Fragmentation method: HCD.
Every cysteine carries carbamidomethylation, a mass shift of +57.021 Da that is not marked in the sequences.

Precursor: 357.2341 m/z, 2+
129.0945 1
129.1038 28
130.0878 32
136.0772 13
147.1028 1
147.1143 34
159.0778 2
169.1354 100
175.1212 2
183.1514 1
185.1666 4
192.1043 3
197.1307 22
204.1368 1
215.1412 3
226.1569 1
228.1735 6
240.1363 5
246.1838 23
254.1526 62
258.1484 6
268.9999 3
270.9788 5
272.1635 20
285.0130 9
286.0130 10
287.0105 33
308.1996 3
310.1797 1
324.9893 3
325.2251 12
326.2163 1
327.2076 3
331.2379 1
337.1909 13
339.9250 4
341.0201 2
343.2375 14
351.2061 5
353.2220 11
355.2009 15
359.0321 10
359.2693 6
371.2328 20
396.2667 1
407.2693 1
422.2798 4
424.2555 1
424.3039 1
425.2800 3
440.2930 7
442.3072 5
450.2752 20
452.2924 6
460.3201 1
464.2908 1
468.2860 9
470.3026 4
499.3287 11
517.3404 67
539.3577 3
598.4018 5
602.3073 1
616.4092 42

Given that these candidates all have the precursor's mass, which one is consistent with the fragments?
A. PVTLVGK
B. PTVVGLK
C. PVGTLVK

Chosen: C (PVGTLVK).

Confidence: 0.99
What each peak is: 169.1354 a2, 517.3404 y5, 254.1526 b3, 616.4092 y6, 147.1143 y1, 130.0878 y1-NH3, 129.1038 y1-H2O, 246.1838 y2, 197.1307 b2, 272.1635 internal GTL, 450.2752 b5-H2O, 371.2328 internal VGTL, 355.2009 b4, 337.1909 b4-H2O, 499.3287 y5-H2O, 468.2860 b5, 440.2930 a5, 258.1484 internal VGT, 228.1735 y2-H2O, 359.2693 y3, 240.1363 internal VGT-H2O, 442.3072 y4-H2O, 598.4018 y6-H2O, 327.2076 a4, 215.1412 internal TL, 159.0778 internal GT, 460.3201 y4, 226.1569 a3